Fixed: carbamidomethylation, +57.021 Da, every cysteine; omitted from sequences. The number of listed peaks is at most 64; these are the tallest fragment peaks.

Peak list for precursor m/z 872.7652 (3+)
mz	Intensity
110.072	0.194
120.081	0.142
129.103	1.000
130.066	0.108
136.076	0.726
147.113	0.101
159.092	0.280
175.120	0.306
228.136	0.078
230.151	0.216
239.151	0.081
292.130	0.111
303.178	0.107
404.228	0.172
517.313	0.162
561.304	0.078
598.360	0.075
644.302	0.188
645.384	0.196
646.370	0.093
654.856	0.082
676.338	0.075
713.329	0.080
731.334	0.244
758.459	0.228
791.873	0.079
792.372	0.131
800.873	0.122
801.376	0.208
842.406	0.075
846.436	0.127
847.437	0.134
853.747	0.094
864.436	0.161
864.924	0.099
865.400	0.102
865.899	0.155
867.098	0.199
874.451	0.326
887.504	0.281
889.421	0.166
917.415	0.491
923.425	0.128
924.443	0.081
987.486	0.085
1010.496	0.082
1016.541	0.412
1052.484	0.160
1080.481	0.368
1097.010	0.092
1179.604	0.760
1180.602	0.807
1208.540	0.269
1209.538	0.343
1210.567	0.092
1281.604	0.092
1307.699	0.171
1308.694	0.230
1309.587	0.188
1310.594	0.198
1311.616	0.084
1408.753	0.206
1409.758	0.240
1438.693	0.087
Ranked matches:
  SRAEAESWYQTKYEELQITAGR, probability 99%
Mods: none | Calculated mass: 2615.2616 Da | Error: +4.7 ppm | Protein match: Keratin, type II cytoskeletal 6B (KRT6B, P04259) | Order not shown by the fragments: S1-E6, L16-Q17, A20-G21
Peak identities: 1180.602 = y10+i; 1179.604 = y10; 136.076 = imm Y; 917.415 = b8; 1016.541 = y9; 1080.481 = b9; 1209.538 = b10+i; 175.120 = y1; 887.504 = y8; 159.092 = imm W; 1208.540 = b10; 731.334 = b7; 1409.758 = y12+i; 1308.694 = y11+i; 758.459 = y7; 230.151 = internal TK; 801.376 = b13²⁺+i; 1408.753 = y12; 867.098 = precursor-NH3³⁺; 1310.594 = b11+i; 644.302 = b6; 1309.587 = b11; 404.228 = y4; 1307.699 = y11; 889.421 = a8; 517.313 = y5; 1052.484 = a9; 865.899 = b14²⁺+i; 792.372 = b13-NH3²⁺; 800.873 = b13²⁺; 292.130 = internal YQ; 303.178 = y3; 865.400 = b14²⁺; 713.329 = b7-H2O; 791.873 = b13-H2O²⁺

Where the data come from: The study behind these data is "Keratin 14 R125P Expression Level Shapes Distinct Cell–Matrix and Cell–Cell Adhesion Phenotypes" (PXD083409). Derived from Homo sapiens. Experimental condition: material: integrin adhesion complexes from keratinocytes; time: 72 h culture; extract: DTBP-crosslinked integrin adhesion complex isolation, in-gel trypsin digestion. The proteins had been digested by trypsin. Instrument | Q Exactive HF.